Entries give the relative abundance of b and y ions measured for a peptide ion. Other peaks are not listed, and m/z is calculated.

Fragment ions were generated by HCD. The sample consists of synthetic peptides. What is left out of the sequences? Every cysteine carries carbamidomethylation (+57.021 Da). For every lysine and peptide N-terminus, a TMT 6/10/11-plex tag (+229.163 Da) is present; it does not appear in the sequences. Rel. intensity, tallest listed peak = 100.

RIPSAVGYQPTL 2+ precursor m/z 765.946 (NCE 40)
132.102 <10> <y1>, 233.150 <100> <y2>, 330.202 <71> <y3>, 386.271 <76> <b1>, 427.276 <21> <b6(2+)>, 455.787 <87> <b7(2+)>, 499.355 <23> <b2>, 537.319 <33> <b8(2+)>, 601.348 <44> <b9(2+)>, 683.440 <9> <b4>
754.477 <30> <b5>, 853.546 <13> <b6>, 910.567 <74> <b7>, 1073.630 <39> <b8>, 1201.689 <19> <b9>

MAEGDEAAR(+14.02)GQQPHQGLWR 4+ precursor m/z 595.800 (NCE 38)
175.119 <32> <y1>, 361.198 <12> <y2>, 398.714 <9> <y6(2+)>, 432.248 <12> <b2>, 447.241 <17> <y7(2+)>, 531.304 <58> <y4>, 549.954 <12> <y14(3+)>, 561.290 <17> <b3>, 587.790 <9> <b9(2+)>, 617.299 <15> <b15(3+)>
618.312 <11> <b4>, 636.306 <19> <b16(3+)>, 659.362 <76> <y5>, 673.996 <9> <y18(3+)>, 680.330 <49> <b11(2+)>, 733.339 <44> <b5>, 744.359 <100> <b12(2+)>, 759.905 <9> <y13(2+)>, 792.885 <7> <b13(2+)>, 796.421 <23> <y6>
824.427 <7> <y14(2+)>, 862.381 <15> <b6>, 893.474 <20> <y7>, 910.451 <6> <y16(2+)>, 1010.491 <12> <y18(2+)>

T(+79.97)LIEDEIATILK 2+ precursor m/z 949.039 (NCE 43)
376.276 <100> <y1>, 411.184 <28> <b1>, 444.310 <29> <y6(2+)>, 489.360 <65> <y2>, 524.268 <6> <b2>, 602.444 <25> <y3>, 637.352 <8> <b3>, 703.492 <26> <y4>, 766.395 <2> <b4>, 774.529 <29> <y5>
881.422 <5> <b5>, 887.613 <10> <y6>, 1010.464 <6> <b6>, 1016.655 <7> <y7>, 1131.682 <5> <y8>, 1260.725 <3> <y9>